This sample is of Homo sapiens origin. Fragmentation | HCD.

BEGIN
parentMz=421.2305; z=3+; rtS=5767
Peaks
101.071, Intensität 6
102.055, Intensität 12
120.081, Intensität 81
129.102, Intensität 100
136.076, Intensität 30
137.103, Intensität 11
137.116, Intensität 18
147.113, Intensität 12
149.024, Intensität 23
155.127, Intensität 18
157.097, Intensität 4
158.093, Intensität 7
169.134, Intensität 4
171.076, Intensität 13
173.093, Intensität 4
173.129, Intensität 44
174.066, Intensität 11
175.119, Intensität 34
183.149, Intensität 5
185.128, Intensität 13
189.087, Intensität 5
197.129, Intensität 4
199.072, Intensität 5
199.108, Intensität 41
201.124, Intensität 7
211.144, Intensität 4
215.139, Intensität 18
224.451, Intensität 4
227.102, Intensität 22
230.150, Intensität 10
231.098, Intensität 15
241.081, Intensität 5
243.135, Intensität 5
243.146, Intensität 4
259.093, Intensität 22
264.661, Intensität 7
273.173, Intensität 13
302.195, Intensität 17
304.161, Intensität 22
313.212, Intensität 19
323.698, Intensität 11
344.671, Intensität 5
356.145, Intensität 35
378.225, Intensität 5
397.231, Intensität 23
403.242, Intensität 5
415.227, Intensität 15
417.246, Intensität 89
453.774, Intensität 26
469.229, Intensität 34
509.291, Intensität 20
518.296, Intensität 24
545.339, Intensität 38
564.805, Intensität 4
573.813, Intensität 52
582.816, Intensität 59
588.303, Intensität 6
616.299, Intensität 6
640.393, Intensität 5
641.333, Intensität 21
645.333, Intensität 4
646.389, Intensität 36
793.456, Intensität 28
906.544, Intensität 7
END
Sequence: PEELFTKLER (high, 99%)
PTMs: none; Theoretical neutral mass: 1260.6714 Da; Cleavages seen: 9 of 9; Protein match: Serine/threonine-protein kinase 26 (STK26, Q9P289); Protein positions: 20-29; Organism: Homo sapiens; Neutral mass: 1260.670 Da; Order not fixed by the main ion series: none
Fragment annotation: 175.119 (y1+) | 304.161 (y2+) | 417.246 (y3+) | 545.339 (y4+) | 273.173 (y4++) | 646.389 (y5+) | 323.698 (y5++) | 793.456 (y6+) | 397.231 (y6++) | 906.544 (y7+) | 453.774 (y7++) | 518.296 (y8++) | 582.816 (y9++) | 227.102 (b2+) | 356.145 (b3+) | 469.229 (b4+) | 616.299 (b5+) | 158.093 (y1-NH3+) | 264.661 (y4-NH3++) | 509.291 (y8-H2O++) | 573.813 (y9-H2O++) | 199.108 (a2+) | 588.303 (a5+) | 415.227 (precursor-H2O+++) | 215.139 (internal EL-CO) | 230.150 (internal TK) | 231.098 (internal EE-CO) | 241.081 (internal EE-H2O) | 243.135 (internal EL) | 259.093 (internal EE) | 102.055 (E immonium) | 120.081 (F immonium)